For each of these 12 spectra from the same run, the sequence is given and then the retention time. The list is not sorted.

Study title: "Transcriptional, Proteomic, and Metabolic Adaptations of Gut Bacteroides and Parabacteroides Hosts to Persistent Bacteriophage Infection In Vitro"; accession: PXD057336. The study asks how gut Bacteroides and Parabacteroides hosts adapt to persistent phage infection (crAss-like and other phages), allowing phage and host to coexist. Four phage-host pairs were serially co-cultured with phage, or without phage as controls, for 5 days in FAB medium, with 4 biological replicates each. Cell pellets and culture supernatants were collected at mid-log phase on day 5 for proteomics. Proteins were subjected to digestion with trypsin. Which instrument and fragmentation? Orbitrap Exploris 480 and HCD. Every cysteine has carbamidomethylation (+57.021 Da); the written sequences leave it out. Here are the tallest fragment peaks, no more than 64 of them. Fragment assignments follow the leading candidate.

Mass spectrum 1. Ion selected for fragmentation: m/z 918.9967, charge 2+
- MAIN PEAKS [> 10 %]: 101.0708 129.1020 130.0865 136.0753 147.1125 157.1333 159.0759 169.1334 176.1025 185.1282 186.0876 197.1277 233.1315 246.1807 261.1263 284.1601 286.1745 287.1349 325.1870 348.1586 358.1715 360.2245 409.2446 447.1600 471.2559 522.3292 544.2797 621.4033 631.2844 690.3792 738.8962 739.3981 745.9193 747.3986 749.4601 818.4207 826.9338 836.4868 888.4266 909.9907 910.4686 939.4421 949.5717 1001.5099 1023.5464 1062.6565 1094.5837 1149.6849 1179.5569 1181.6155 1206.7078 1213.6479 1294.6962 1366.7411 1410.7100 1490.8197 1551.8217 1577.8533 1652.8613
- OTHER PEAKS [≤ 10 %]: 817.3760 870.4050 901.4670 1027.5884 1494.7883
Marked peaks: 101.0708 immonium Q; 129.1020 y1-H2O; 130.0865 y1-NH3; 136.0753 immonium Y; 147.1125 y1; 157.1333 a2; 159.0759 int. TG; 185.1282 b2; 186.0876 int. GQ; 246.1807 y2; 286.1745 b3; 287.1349 int. TGQ; 325.1870 b4-H2O; 409.2446 y3; 471.2559 b5; 522.3292 y4; 621.4033 y5; 631.2844 b6; 738.8962 y13-H2O²⁺; 739.3981 y13-NH3²⁺; 749.4601 y6; 818.4207 y15-NH3²⁺; 826.9338 y15²⁺; 836.4868 y7; 870.4050 b9-H2O; 888.4266 b9; 909.9907 precursor-H2O²⁺; 949.5717 y8; 1001.5099 b10; 1062.6565 y9; 1149.6849 y10; 1206.7078 y11; 1366.7411 y12; 1494.7883 y13; 1551.8217 y14; 1652.8613 y15
ID: AITGQCGSLISQVLYVK
Estimated probability: 99%
Further peaks fit a co-eluting peptide: M[Oxidation]LSPVLSALYGSSLQQK [z=2] - 261.1263 b2; 348.1586 b3; 544.2797 b5; 690.3792 y6; 747.3986 y7; 910.4686 y8; 1023.5464 y9; 1094.5837 y10; 1181.6155 y11; 1294.6962 y12; 1490.8197 y14; 1577.8533 y15
Elution time: 91.0 minutes

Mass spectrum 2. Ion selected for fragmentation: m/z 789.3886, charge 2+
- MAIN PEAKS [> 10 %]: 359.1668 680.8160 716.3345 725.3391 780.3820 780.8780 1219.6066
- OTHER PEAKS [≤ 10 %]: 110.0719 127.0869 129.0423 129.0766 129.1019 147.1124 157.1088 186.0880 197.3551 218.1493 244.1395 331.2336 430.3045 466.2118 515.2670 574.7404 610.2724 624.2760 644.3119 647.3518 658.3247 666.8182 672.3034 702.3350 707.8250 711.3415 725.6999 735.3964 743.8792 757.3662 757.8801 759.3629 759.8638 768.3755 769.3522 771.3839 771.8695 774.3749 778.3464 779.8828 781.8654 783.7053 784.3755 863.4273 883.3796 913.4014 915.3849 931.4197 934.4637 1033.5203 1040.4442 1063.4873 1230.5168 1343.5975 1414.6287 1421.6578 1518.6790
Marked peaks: 129.1019 y1-H2O; 147.1124 y1; 218.1493 y2; 244.1395 b2; 331.2336 y3; 359.1668 b3; 430.3045 y4; 466.2118 b8²⁺; 515.2670 b4; 574.7404 b10²⁺; 624.2760 b11²⁺; 644.3119 b5; 647.3518 y6; 672.3034 b12-NH3²⁺; 680.8160 b12²⁺; 702.3350 y13-H2O²⁺; 707.8250 b13-NH3²⁺; 711.3415 y13²⁺; 716.3345 b13²⁺; 759.3629 y7-NH3; 780.3820 precursor-H2O²⁺; 780.8780 precursor-NH3²⁺; 784.3755 b7-H2O; 863.4273 y8; 913.4014 b8-H2O; 931.4197 b8; 934.4637 y9; 1219.6066 y11; 1230.5168 b11-NH3; 1343.5975 b12-NH3; 1414.6287 b13-NH3; 1421.6578 y13
ID: RSDREASEGCVLAK
Estimated probability: 99%
Elution time: 34.5 minutes

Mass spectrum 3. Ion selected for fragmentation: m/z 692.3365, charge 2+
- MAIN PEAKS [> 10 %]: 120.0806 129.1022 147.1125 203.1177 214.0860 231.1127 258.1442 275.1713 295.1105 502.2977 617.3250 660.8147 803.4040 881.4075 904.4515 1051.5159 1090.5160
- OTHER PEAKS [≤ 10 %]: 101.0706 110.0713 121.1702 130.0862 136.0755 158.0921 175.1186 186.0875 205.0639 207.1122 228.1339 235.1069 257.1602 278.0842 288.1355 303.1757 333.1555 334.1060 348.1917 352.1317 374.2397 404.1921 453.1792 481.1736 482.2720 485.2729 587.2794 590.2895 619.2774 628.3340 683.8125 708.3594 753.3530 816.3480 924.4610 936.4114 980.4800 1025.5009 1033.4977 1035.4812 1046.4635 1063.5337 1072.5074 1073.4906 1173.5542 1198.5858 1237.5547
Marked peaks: 101.0706 immonium Q; 120.0806 immonium F; 136.0755 immonium Y; 158.0921 a2; 175.1186 y1; 186.0875 b2; 303.1757 y2; 333.1555 b3; 404.1921 b4; 590.2895 y5; 753.3530 y6; 881.4075 y7; 980.4800 y8; 1033.4977 y9-H2O; 1051.5159 y9; 1198.5858 y10
ID: NAFAVQYATDQR
Estimated probability: 99%
Further peaks fit a co-eluting peptide: FM[Oxidation]GETWDQVQK [z=2] - 147.1125 y1; 275.1713 y2; 295.1105 b2; 352.1317 b3; 374.2397 y3; 481.1736 b4; 502.2977 y4; 617.3250 y5; 803.4040 y6; 904.4515 y7; 1090.5160 y9; 1237.5547 y10
Elution time: 55.6 minutes

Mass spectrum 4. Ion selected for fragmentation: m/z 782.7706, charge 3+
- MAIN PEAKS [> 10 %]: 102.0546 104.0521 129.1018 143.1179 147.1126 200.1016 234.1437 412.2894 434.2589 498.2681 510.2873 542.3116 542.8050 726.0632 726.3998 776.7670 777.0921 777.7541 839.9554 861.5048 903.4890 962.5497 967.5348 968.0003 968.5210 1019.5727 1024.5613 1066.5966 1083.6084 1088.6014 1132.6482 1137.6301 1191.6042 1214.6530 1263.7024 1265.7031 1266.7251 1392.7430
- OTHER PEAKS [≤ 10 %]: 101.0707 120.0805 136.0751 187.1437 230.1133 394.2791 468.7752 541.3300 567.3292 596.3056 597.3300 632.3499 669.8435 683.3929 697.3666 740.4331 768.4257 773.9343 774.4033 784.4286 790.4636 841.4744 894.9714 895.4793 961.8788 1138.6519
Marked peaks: 101.0707 immonium Q; 102.0546 immonium E; 104.0521 immonium M; 129.1018 y1-H2O; 143.1179 a2; 147.1126 y1; 200.1016 int. QA; 230.1133 int. GTA; 234.1437 y2; 394.2791 b4-H2O; 412.2894 b4; 434.2589 y4; 468.7752 b9-H2O²⁺; 510.2873 y10²⁺; 541.3300 b5; 542.3116 b10²⁺; 632.3499 y12²⁺; 726.0632 y20³⁺; 726.3998 y20³⁺ iso1; 740.4331 b7; 776.7670 precursor-H2O³⁺; 777.0921 precursor-NH3³⁺; 790.4636 y7; 841.4744 b8; 861.5048 y8; 894.9714 y17-NH3²⁺; 895.4793 y17-NH3²⁺ iso1; 903.4890 y17²⁺; 962.5497 y9; 968.0003 y18²⁺; 1019.5727 y10; 1024.5613 y19²⁺; 1066.5966 b10-NH3; 1083.6084 b10; 1088.6014 y20²⁺; 1132.6482 y11; 1214.6530 b11; 1263.7024 y12; 1392.7430 y13
ID: GLKLEQATIEMLGTADKITVSK
Estimated probability: 99%
Elution time: 123.8 minutes

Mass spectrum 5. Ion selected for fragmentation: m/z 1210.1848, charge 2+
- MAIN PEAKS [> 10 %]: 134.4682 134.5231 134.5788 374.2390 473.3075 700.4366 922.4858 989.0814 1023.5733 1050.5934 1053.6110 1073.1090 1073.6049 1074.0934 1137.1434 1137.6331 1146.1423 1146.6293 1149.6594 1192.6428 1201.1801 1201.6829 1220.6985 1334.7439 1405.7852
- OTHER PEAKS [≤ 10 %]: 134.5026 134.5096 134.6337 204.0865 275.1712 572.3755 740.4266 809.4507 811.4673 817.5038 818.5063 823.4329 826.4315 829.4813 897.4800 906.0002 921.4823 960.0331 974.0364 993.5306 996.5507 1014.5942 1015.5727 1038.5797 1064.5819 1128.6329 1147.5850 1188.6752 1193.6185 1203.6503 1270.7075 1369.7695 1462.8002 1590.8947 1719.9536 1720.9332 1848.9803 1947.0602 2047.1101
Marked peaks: 275.1712 y2; 374.2390 y3; 473.3075 y4; 572.3755 y5; 700.4366 y7; 809.4507 b7; 811.4673 y8-H2O; 829.4813 y8; 974.0364 b19²⁺; 989.0814 y19²⁺; 1014.5942 y10; 1023.5733 b20²⁺; 1050.5934 b9; 1053.6110 y20²⁺; 1064.5819 b21-NH3²⁺; 1073.1090 b21²⁺; 1073.6049 b21²⁺ iso1; 1128.6329 b22-NH3²⁺; 1137.1434 b22²⁺; 1149.6594 b10; 1201.1801 precursor-H2O²⁺; 1201.6829 precursor-NH3²⁺; 1220.6985 b11; 1270.7075 y13; 1334.7439 b12; 1369.7695 y14; 1405.7852 b13; 1462.8002 b14; 1590.8947 b15; 1719.9536 b16; 1947.0602 b19
ID: AIEEPLRQIVANAGKEGAVVVQK
Estimated probability: 99%
Elution time: 75.3 minutes

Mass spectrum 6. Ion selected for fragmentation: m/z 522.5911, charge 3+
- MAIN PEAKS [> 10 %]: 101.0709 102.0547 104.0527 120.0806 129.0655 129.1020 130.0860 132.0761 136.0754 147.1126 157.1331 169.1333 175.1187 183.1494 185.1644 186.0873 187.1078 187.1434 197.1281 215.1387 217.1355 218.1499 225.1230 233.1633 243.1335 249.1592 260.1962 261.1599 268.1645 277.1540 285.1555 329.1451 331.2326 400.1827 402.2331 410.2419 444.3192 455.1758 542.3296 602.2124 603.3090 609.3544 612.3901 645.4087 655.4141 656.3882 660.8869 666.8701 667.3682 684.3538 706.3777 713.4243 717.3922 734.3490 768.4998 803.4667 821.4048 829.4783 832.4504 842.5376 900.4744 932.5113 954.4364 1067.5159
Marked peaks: 101.0709 immonium Q; 102.0547 immonium E; 104.0527 immonium M; 129.1020 y1-H2O; 130.0860 y1-NH3; 136.0754 immonium Y; 147.1126 y1; 187.1078 a2; 218.1499 y2; 285.1555 int. VNA; 329.1451 b3; 400.1827 b4; 603.3090 y5; 734.3490 y6; 954.4364 y8; 1067.5159 y9
ID: DVNAVLGYMEQQAK
Estimated probability: 99%
Elution time: 91.1 minutes

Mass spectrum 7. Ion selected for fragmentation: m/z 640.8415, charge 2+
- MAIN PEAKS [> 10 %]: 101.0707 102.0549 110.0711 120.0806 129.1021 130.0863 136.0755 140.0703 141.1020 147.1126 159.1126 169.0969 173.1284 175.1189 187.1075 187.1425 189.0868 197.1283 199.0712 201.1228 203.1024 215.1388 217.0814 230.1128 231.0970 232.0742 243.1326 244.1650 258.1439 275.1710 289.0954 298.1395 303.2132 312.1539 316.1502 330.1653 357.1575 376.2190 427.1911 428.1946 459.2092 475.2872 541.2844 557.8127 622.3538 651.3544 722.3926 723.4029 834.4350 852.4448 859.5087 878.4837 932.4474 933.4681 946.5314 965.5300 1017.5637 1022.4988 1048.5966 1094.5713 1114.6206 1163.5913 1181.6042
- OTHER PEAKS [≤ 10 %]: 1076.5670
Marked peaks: 101.0707 immonium Q; 102.0549 immonium E; 120.0806 immonium F; 129.1021 y1-H2O; 130.0863 y1-NH3; 147.1126 y1; 159.1126 a2; 169.0969 b2-H2O; 173.1284 int. VT-CO; 187.1075 b2; 189.0868 int. SE-CO; 199.0712 int. SE-H2O; 201.1228 int. VT; 203.1024 int. ET-CO; 215.1388 int. EL-CO; 217.0814 int. SE; 230.1128 int. TQ; 231.0970 int. ET; 243.1326 int. EL; 258.1439 y2-NH3; 275.1710 y2; 298.1395 b3-H2O; 312.1539 int. SEL-H2O; 316.1502 b3; 330.1653 int. SEL; 376.2190 y3; 459.2092 int. SELE; 475.2872 y4; 622.3538 y5; 723.4029 y6; 834.4350 y7-H2O; 852.4448 y7; 965.5300 y8; 1076.5670 y9-H2O; 1094.5713 y9; 1163.5913 y10-H2O; 1181.6042 y10
ID: VSELETFVTQK
Estimated probability: 99%
Elution time: 64.5 minutes

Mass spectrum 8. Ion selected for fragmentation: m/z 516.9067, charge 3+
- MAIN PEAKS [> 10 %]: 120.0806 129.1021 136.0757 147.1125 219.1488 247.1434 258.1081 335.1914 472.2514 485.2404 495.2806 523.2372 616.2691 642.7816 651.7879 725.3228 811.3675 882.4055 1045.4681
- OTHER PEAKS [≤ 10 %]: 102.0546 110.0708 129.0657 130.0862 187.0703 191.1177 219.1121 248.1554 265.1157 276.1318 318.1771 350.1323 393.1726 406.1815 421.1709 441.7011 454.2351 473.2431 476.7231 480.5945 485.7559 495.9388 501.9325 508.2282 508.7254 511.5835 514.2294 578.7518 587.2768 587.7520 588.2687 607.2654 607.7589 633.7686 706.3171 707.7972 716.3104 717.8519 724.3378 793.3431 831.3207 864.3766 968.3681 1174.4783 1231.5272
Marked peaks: 102.0546 immonium E; 110.0708 immonium H; 120.0806 immonium F; 129.0657 int. AG; 129.1021 y1-H2O; 130.0862 y1-NH3; 136.0757 immonium Y; 147.1125 y1; 187.0703 int. GE; 191.1177 int. FA-CO; 219.1121 int. FA; 219.1488 a2; 247.1434 b2; 258.1081 int. AGE; 276.1318 int. FAG; 318.1771 b3; 335.1914 y3; 350.1323 int. GEY; 421.1709 int. AGEY; 441.7011 y8²⁺; 454.2351 y4-H2O; 472.2514 y4; 514.2294 y9-H2O²⁺; 523.2372 y9²⁺; 578.7518 y10-H2O²⁺; 587.2768 y5; 587.7520 y10²⁺; 607.2654 y11-H2O²⁺; 607.7589 b11²⁺; 616.2691 y11²⁺; 642.7816 y12-H2O²⁺; 651.7879 y12²⁺; 716.3104 y13-H2O²⁺; 724.3378 y6; 725.3228 y13²⁺; 811.3675 y7; 882.4055 y8; 1045.4681 y9; 1231.5272 y11
ID: VFAGEYASHDHSTK
Estimated probability: 99%
Elution time: 35.3 minutes

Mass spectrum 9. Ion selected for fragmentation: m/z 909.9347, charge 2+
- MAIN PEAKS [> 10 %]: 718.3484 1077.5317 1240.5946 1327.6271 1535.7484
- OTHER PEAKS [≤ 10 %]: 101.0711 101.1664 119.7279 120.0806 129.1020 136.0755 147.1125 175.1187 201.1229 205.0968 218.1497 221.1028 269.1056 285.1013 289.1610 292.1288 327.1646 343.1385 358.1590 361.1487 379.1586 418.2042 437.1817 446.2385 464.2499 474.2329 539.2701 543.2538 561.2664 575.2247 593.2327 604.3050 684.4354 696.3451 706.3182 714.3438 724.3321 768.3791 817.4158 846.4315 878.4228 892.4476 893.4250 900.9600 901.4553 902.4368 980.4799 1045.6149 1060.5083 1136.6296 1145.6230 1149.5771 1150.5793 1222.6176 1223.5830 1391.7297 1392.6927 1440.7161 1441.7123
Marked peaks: 120.0806 immonium F; 136.0755 immonium Y; 175.1187 y1; 201.1229 int. SL; 205.0968 b2; 289.1610 y2; 292.1288 b3; 361.1487 b4-H2O; 379.1586 b4; 418.2042 y3; 474.2329 b5-H2O; 539.2701 y9²⁺; 561.2664 b6-H2O; 604.3050 y5; 718.3484 y6; 724.3321 b7-H2O; 817.4158 y7; 980.4799 y8; 1060.5083 y9-NH3; 1077.5317 y9; 1240.5946 y10; 1327.6271 y11; 1440.7161 y12; 1441.7123 y12 iso1
ID: FGSSLSYPYVNSVENR
Estimated probability: 99%
Elution time: 72.5 minutes

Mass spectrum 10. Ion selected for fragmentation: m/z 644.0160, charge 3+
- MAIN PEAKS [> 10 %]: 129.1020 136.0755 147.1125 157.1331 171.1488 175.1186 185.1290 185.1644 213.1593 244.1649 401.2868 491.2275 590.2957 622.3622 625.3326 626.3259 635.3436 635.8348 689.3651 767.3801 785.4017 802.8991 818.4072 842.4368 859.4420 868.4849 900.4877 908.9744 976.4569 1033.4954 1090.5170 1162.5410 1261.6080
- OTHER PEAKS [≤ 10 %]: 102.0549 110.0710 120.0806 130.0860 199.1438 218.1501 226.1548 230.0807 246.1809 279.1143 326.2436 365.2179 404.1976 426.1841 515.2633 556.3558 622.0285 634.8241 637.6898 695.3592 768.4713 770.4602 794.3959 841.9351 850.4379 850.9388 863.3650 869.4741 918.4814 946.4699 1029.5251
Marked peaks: 102.0549 immonium E; 129.1020 y1-H2O; 130.0860 y1-NH3; 147.1125 y1; 157.1331 int. IA-CO; 171.1488 int. VV-CO; 185.1290 int. IA; 185.1644 a2; 199.1438 int. VV; 213.1593 b2; 226.1548 y2-H2O; 244.1649 y2; 326.2436 b3; 404.1976 y3; 491.2275 y4; 590.2957 y5; 689.3651 y6; 695.3592 y12²⁺; 767.3801 y14²⁺; 802.8991 y15²⁺; 818.4072 y7; 850.4379 y16-H2O²⁺; 850.9388 y16-H2O²⁺ iso1; 859.4420 y16²⁺; 908.9744 y17²⁺; 946.4699 y8; 1033.4954 y9; 1162.5410 y10; 1261.6080 y11
ID: IVIAGSKVESQEVVSCPK
Estimated probability: 99%
Elution time: 52.8 minutes

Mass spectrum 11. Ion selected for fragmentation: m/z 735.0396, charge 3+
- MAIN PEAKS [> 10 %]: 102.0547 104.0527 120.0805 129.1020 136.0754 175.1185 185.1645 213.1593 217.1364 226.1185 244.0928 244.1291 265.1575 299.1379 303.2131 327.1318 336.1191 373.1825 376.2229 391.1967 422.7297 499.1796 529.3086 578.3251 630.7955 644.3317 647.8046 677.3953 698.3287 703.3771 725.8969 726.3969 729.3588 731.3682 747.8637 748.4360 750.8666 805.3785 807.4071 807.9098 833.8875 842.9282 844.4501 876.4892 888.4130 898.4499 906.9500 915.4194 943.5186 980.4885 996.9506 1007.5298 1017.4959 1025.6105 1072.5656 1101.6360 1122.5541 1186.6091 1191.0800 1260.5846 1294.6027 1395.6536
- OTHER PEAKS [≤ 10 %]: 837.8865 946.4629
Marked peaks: 102.0547 immonium E; 120.0805 immonium F; 175.1185 y1; 226.1185 b2-H2O; 244.1291 b2; 265.1575 y4²⁺; 303.2131 y2; 373.1825 b3-H2O; 391.1967 b3; 422.7297 y7²⁺; 529.3086 y4; 630.7955 b11²⁺; 644.3317 y5; 703.3771 b6; 729.3588 precursor-NH3³⁺; 731.3682 y6; 750.8666 y13²⁺; 807.4071 y14²⁺; 807.9098 y14²⁺ iso1; 842.9282 y15²⁺; 844.4501 y7; 898.4499 y16-NH3²⁺; 906.9500 y16²⁺; 943.5186 y8; 946.4629 b8; 980.4885 y17²⁺; 1017.4959 b9; 1072.5656 y9; 1186.6091 y10; 1260.5846 b11
ID: DKFQAINEANEVLSDPEKR
Estimated probability: 99%
Further peaks fit a co-eluting peptide: LVYYGDVTGDDMQAVSSTKR [z=3] - 213.1593 b2; 376.2229 b3; 578.3251 y5; 677.3953 y6; 876.4892 y8; 1007.5298 y9; 1122.5541 y10; 1294.6027 y12; 1395.6536 y13
Elution time: 62.9 minutes

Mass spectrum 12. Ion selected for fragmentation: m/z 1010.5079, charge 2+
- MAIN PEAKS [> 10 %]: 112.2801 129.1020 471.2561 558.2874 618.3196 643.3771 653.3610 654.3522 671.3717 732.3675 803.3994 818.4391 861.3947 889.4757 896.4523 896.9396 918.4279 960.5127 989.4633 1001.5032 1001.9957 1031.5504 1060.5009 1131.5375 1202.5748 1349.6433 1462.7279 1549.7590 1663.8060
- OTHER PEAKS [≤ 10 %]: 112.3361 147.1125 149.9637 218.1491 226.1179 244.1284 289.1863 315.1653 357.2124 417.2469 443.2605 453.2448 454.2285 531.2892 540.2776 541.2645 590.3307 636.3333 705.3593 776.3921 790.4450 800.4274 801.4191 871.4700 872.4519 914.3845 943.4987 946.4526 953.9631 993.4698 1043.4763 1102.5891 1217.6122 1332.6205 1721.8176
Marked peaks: 129.1020 y1-H2O; 147.1125 y1; 218.1491 y2; 244.1284 int. DK; 289.1863 y3; 315.1653 int. NSI; 357.2124 b3; 417.2469 y4; 443.2605 a4; 453.2448 b4-H2O; 454.2285 b4-NH3; 471.2561 b4; 531.2892 y5; 540.2776 b5-H2O; 541.2645 b5-NH3; 558.2874 b5; 618.3196 y6; 643.3771 a6; 653.3610 b6-H2O; 671.3717 b6; 732.3675 y7; 790.4450 a7; 800.4274 b7-H2O; 801.4191 b7-NH3; 803.3994 y8; 818.4391 b7; 871.4700 b8-H2O; 872.4519 b8-NH3; 889.4757 b8; 896.4523 y18²⁺; 918.4279 y9; 953.9631 y19²⁺; 960.5127 b9; 989.4633 y10; 1001.5032 precursor-H2O²⁺; 1001.9957 precursor-NH3²⁺; 1031.5504 b10; 1043.4763 y11-NH3; 1060.5009 y11; 1102.5891 b11; 1131.5375 y12; 1202.5748 y13; 1217.6122 b12; 1332.6205 y14-NH3; 1349.6433 y14; 1462.7279 y15; 1549.7590 y16; 1663.8060 y17
ID: IDKNSIFAAAADANSNQAAK
Estimated probability: 99%
Elution time: 58.6 minutes